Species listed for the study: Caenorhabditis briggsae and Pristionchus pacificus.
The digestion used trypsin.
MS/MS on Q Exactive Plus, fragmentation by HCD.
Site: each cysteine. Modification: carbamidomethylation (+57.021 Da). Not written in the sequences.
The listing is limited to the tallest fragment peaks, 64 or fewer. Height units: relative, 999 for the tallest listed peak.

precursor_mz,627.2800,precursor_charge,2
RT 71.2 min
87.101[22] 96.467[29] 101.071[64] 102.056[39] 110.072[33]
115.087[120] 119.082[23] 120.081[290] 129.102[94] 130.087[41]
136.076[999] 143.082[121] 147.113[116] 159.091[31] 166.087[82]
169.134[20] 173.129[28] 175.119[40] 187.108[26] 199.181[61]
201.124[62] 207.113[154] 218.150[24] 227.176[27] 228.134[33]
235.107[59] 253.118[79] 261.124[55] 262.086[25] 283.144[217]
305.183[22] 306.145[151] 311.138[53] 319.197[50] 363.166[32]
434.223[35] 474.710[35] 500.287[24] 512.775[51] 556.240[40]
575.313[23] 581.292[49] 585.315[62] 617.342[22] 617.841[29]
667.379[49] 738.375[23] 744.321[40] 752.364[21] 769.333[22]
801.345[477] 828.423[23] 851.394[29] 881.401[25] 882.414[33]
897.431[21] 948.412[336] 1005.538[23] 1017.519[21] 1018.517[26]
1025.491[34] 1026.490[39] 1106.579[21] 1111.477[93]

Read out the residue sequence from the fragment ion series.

The precursor at m/z 627.2800, charge 2+, has a neutral mass of 1252.545 Da.

Reading from the C-terminal end, the y series starts at water plus a proton (19.018):
y1 147.113: +128.095 = K
y2 218.150: +71.037 = A
y3 319.197: +101.047 = T
y4 434.223: +115.026 = D
y5 581.292: +147.069 = F
y6 744.321: +163.029 = M(+31.99)
y7 801.345: +57.024 = G
y8 948.412: +147.067 = F
y9 1111.477: +163.065 = Y
MH+ exceeds the last y ion by 142.08, corresponding to a gap consistent with A + A

b series, N-terminal residue first, counted from a proton (1.007):
b2 143.082: +142.075 = a gap consistent with A + A
b3 306.145: +163.063 = Y

Reading, N- to C-terminus: <gap 142.075>YFGM[Dioxidation]FDTAK (unresolved stretches are given as masses).

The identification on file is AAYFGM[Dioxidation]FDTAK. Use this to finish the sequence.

142.075 Da is AA, whose residues add up to 142.074.
The peptide's calculated mass is 1252.543 Da.

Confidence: high
Peak annotations:
- 115.087: a2+
- 120.081: imm(F)
- 129.102: y1-H2O+
- 130.087: y1-NH3+
- 136.076: imm(Y)
- 143.082: b2+
- 147.113: y1+
- 201.124: y2-NH3+
- 207.113: internal AY-CO
- 218.150: y2+
- 235.107: internal AY
- 283.144: internal YF-CO
- 306.145: b3+
- 311.138: internal YF
- 319.197: y3+
- 434.223: y4+
- 474.710: y8++
- 556.240: y9++
- 581.292: y5+
- 744.321: y6+
- 801.345: y7+
- 948.412: y8+
- 1111.477: y9+